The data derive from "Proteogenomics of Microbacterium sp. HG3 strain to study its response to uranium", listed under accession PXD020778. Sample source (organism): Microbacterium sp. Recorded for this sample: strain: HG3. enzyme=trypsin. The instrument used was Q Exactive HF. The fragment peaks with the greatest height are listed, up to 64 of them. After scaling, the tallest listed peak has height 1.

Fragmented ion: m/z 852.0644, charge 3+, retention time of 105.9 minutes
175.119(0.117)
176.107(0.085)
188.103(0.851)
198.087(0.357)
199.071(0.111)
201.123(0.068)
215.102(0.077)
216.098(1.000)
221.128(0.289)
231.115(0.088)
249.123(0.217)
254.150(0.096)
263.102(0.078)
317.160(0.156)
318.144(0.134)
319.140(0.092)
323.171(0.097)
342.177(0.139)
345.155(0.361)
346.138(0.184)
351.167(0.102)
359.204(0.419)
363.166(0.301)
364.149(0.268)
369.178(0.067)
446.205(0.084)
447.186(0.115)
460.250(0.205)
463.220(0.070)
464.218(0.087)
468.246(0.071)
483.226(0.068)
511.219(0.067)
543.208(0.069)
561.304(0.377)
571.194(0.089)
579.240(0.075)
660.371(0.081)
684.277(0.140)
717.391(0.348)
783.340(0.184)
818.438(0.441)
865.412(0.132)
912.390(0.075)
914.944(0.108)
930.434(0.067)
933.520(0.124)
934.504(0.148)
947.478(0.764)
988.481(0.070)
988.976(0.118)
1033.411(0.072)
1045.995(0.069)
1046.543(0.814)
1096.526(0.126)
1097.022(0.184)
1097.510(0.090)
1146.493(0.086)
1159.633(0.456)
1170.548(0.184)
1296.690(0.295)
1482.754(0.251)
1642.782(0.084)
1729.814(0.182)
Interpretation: NTFTDFVSC[Carbamidomethyl]GEHLVETGVTTPSR
Reliability: 0.99
Modifications: carbamidomethylation on C9 | Chemical formula: C109H168N30O39S | Calculated monoisotopic mass: 2553.1806 Da | Precursor error: -3.6 ppm | Share of listed intensity explained: 81% | Bond coverage: 19 of 22 | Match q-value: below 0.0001
Explained peaks: 175.119 -> y_1; 188.103 -> a_2; 198.087 -> b_2-H2O; 199.071 -> b_2-NH3; 201.123 -> int. VT; 216.098 -> b_2; 221.128 -> int. TF-CO; 231.115 -> int. TF-H2O; 249.123 -> int. TF; 263.102 -> int. DF; 342.177 -> y_3-NH3; 345.155 -> b_3-H2O; 346.138 -> b_3-NH3; 359.204 -> y_3; 363.166 -> b_3; 364.149 -> int. FTD; 446.205 -> b_4-H2O; 447.186 -> b_4-NH3; 460.250 -> y_4; 463.220 -> int. TDFV; 464.218 -> b_4; 511.219 -> int. FTDF; 561.304 -> y_5; 579.240 -> b_5; 660.371 -> y_6; 717.391 -> y_7; 818.438 -> y_8; 865.412 -> y_16^2; 914.944 -> y_17^2; 947.478 -> y_9; 988.481 -> y_18^2; 988.976 -> y_18^2+i; 1045.995 -> y_19^2; 1046.543 -> y_10; 1096.526 -> y_20^2; 1097.022 -> y_20^2+i; 1159.633 -> y_11; 1296.690 -> y_12; 1482.754 -> y_14; 1642.782 -> y_15; 1729.814 -> y_16